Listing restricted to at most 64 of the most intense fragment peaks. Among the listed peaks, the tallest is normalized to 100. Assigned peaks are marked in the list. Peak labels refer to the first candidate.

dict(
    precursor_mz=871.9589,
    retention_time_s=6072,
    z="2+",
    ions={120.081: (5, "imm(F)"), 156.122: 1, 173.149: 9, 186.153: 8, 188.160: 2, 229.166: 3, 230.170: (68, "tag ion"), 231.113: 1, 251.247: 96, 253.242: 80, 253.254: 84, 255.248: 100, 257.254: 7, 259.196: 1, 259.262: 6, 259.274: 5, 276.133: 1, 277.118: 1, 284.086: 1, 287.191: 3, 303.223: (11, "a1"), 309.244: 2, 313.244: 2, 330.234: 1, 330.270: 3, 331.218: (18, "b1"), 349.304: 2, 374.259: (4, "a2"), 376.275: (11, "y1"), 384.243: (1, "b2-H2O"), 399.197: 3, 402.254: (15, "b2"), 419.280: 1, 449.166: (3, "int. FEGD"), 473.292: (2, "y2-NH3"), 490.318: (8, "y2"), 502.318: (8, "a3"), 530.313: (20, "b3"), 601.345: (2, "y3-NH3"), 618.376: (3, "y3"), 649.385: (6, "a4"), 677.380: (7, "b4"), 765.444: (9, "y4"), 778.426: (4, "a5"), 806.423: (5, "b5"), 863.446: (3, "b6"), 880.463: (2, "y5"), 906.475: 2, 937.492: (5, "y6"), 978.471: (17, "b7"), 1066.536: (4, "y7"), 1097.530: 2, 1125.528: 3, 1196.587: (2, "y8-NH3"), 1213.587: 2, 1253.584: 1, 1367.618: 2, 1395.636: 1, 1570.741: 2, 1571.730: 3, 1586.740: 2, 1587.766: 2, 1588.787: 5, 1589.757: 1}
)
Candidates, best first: {"[TMT6plex]-TAQFEGDFQNK[TMT6plex]": 0.75}
Precursor neutral mass: 1741.903 Da

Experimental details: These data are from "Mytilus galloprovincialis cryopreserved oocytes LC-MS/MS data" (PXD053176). The sample originates from Mytilus galloprovincialis. Experimental condition: material: oocytes; multiplexed conditions: seawater control, DMSO 1.5 M, ethylene glycol 1.5 M, each cryoprotectant with flash freezing or monitored slow freezing; fraction: 3. Digestion protease: trypsin. The mass spectrometer was LTQ Orbitrap Elite.